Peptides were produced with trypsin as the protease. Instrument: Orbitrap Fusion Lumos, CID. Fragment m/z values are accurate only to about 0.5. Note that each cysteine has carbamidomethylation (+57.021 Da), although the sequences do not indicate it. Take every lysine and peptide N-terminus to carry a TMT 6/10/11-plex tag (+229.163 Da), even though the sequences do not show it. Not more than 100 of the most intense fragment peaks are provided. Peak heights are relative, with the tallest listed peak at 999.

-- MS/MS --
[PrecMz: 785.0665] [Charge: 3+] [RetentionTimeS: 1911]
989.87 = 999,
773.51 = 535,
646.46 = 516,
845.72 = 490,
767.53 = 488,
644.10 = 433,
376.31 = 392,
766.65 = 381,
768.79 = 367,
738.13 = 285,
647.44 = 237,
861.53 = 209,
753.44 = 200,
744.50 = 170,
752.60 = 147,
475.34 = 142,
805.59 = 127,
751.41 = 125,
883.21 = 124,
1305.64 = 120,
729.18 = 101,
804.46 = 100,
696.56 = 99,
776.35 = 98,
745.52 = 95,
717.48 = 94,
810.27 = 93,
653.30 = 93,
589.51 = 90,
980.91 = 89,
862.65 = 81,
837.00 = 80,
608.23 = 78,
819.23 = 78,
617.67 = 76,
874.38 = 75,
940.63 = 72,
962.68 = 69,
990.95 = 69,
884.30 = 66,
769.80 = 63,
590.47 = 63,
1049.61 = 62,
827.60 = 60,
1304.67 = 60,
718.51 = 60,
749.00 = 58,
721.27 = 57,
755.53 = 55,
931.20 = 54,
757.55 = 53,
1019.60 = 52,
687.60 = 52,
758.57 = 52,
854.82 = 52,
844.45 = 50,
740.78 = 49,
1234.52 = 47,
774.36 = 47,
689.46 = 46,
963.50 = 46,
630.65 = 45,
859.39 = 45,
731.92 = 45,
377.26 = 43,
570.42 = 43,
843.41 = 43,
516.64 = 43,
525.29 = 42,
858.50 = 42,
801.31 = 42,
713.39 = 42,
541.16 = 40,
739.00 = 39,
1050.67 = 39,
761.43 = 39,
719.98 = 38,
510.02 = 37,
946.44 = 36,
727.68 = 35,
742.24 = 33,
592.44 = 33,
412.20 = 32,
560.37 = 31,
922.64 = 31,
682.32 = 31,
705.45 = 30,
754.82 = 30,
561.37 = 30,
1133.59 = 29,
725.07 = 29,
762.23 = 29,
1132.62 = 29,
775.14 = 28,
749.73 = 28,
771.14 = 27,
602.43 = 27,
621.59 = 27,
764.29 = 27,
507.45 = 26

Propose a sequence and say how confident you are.
SDQALNCGGTASTGSAGNVK 99%

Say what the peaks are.
y1 376.31
y2 475.34
y3 589.51
y4 646.46
y5 717.48
y6 804.46
y7 861.53
y9 1049.61
y15 2+ 805.59
b3 560.37
b5 744.50
b6 858.50
b9 1132.62
b11 1304.67
b11 2+ 653.30
b12 2+ 696.56
b17 2+ 883.21
b19 2+ 989.87
b11-H2O 2+ 644.10
b13-H2O 2+ 738.13
b14-H2O 2+ 766.65
b16-H2O 2+ 845.72
y1 13C 377.26
y4 13C 647.44
b5 13C 745.52
y7 13C 862.65
y9 13C 1050.67

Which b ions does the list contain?
b3, b5, b6, b9, b11, b12, b17 and b19.

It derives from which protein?
Regulatory factor X-associated protein (RFXAP, O00287), residues 179 to 198.

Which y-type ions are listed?
y1, y2, y3, y4, y5, y6, y7, y9 and y15.